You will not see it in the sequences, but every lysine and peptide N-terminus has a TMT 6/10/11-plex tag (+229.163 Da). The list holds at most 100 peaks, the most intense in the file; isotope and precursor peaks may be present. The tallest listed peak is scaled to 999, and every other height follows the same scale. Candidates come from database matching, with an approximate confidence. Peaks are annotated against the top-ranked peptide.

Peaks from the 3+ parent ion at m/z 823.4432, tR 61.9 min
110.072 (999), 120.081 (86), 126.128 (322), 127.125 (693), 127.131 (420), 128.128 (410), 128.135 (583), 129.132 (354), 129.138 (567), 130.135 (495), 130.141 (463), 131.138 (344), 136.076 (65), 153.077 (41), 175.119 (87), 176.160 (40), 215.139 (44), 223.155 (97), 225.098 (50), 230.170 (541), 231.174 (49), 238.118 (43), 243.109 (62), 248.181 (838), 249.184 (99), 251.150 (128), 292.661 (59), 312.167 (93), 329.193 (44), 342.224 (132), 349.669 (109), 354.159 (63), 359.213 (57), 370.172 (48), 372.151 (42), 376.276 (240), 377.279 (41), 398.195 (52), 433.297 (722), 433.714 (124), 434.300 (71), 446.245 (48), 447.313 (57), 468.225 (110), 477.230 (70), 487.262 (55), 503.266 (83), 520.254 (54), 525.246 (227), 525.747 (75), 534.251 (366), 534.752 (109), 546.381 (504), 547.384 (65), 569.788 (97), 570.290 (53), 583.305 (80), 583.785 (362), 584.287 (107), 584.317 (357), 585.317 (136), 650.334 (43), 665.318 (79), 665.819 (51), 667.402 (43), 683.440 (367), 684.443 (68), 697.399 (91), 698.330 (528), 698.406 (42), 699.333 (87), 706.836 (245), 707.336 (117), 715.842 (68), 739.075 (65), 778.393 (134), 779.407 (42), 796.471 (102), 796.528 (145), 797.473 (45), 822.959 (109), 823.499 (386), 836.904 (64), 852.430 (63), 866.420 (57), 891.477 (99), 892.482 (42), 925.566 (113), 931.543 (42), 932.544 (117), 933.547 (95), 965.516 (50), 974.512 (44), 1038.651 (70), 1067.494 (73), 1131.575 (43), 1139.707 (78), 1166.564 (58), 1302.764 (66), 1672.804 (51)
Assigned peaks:
y1 +K: 376.276
y2 +G: 433.297
y3 +I: 546.381
y4 +H: 683.440
y4^2: 342.224
y5 +L: 796.528
y6 +E: 925.566
y7 +L: 1038.651
y8 +T: 1139.707
y9 +Y: 1302.764
b1 +E: 359.213
b2 +S: 446.245
b3 +H: 583.305
b4 +D: 698.330
b4^2: 349.669
b5^2 +P: 398.195
b6 +A: 866.420
b6^2: 433.714
b7^2 +S: 477.230
b8 +N: 1067.494
b8^2: 534.251
b9 +V: 1166.564
b9^2: 583.785
b10^2 +Y: 665.318
b11^2 +T: 715.842
b13 +LE: 1672.804
b13^2: 836.904
b7-18^2: 468.225
b8-18^2: 525.246
b11-18^2: 706.836
int TL: 215.139
int LH-28: 223.155
int SH: 225.098
int LH: 251.150
int PASN: 370.172
imm. H: 110.072
imm. Y: 136.076
tag ion: 230.170
reporter ion: 126.128
reporter ion: 127.125
reporter ion: 127.131
reporter ion: 128.128
reporter ion: 128.135
reporter ion: 129.132
reporter ion: 129.138
reporter ion: 130.135
reporter ion: 130.141
reporter ion: 131.138
tag ion M+1: 231.174
y1 M+1: 377.279
y2 M+1: 434.300
b8-18^2 M+1: 525.747
b8^2 M+1: 534.752
y3 M+1: 547.384
b9^2 M+1: 584.287
b10^2 M+1: 665.819
y4 M+1: 684.443
b4 M+1: 699.333
b11-18^2 M+1: 707.336
Candidate: ESHDPASNVYTLELHIGK
Confidence in the match: 99%
Formula: C104[13C]8H176N26[15N]2O34
Calculated monoisotopic mass: 2467.3113 Da
Error: -1.4 ppm
Bonds covered: 17 of 17
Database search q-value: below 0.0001

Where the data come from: Organism: Equus caballus. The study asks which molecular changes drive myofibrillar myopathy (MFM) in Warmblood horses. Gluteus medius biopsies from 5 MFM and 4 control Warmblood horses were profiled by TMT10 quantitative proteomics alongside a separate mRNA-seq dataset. The sample: strain: Warmblood; material: gluteus medius muscle; mixed groups: myofibrillar myopathy and control horses in one TMT10 set; extract: RIPA buffer protein extract, tryptic peptides. Enzyme: trypsin. Instrument used: Q Exactive HF.